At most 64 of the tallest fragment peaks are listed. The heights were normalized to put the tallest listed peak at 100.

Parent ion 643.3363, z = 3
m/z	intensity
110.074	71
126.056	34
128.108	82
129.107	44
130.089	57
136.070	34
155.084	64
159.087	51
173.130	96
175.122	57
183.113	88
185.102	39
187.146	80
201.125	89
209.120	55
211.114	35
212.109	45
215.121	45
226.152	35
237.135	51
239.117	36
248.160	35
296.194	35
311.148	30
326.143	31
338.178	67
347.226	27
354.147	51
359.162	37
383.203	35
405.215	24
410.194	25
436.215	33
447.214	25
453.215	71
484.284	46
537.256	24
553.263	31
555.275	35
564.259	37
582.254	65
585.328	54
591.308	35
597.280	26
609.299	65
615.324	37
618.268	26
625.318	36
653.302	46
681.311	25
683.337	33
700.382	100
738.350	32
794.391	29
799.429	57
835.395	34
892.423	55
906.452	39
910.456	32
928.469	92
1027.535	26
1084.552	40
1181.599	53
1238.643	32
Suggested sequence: VTLSSTTGPGVEVDTHVTK (0.99)
PTMs: none
Monoisotopic mass: 1926.9898 Da
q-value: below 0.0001
From protein: Large ribosomal subunit protein uL1 (rplA, Q9LAK5)
Protein's organism: Corynebacterium glutamicum
Stretches of unproven order: V1-T2, L3-T7, V13-D14, T18-K19
Peak identities:
110.074	71	imm(H)
126.056	34	unassigned
128.108	82	unassigned
129.107	44	unassigned
130.089	57	unassigned
136.070	34	unassigned
155.084	64	unassigned
159.087	51	unassigned
173.130	96	a2
175.122	57	unassigned
183.113	88	b2-H2O
185.102	39	unassigned
187.146	80	unassigned
201.125	89	b2
209.120	55	unassigned
211.114	35	unassigned
212.109	45	unassigned
215.121	45	unassigned
226.152	35	unassigned
237.135	51	unassigned
239.117	36	unassigned
248.160	35	y2
296.194	35	b3-H2O
311.148	30	unassigned
326.143	31	unassigned
338.178	67	int(THV)
347.226	27	y3
354.147	51	unassigned
359.162	37	unassigned
383.203	35	unassigned
405.215	24	unassigned
410.194	25	unassigned
436.215	33	unassigned
447.214	25	unassigned
453.215	71	unassigned
484.284	46	y4
537.256	24	unassigned
553.263	31	unassigned
555.275	35	unassigned
564.259	37	unassigned
582.254	65	unassigned
585.328	54	y5
591.308	35	y11++
597.280	26	int(PGVEVD)
609.299	65	unassigned
615.324	37	unassigned
618.268	26	unassigned
625.318	36	unassigned
653.302	46	unassigned
681.311	25	unassigned
683.337	33	y6-NH3
700.382	100	unassigned
738.350	32	unassigned
794.391	29	unassigned
799.429	57	y7
835.395	34	unassigned
892.423	55	unassigned
906.452	39	y18-NH3++
910.456	32	y8-H2O
928.469	92	y8
1027.535	26	y9
1084.552	40	y10
1181.599	53	y11
1238.643	32	y12

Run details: The analysed material came from Corynebacterium glutamicum ATCC 13032. Cells disrupted by bead beating; soluble proteins digested in solution with trypsin; ultrafiltered through a 10 kDa filter; nanoLC-MS/MS shotgun (DDA) and SWATH-MS on a TripleTOF 6600. Recorded for this sample: strain: ATCC 13032; genotype: wild type; material: cells; medium: glucose minimal medium; time: late exponential phase; treatment: regular iron; dose: 36 µM iron. Digestion enzyme: trypsin. The mass spectrometer used for acquisition was TripleTOF 6600.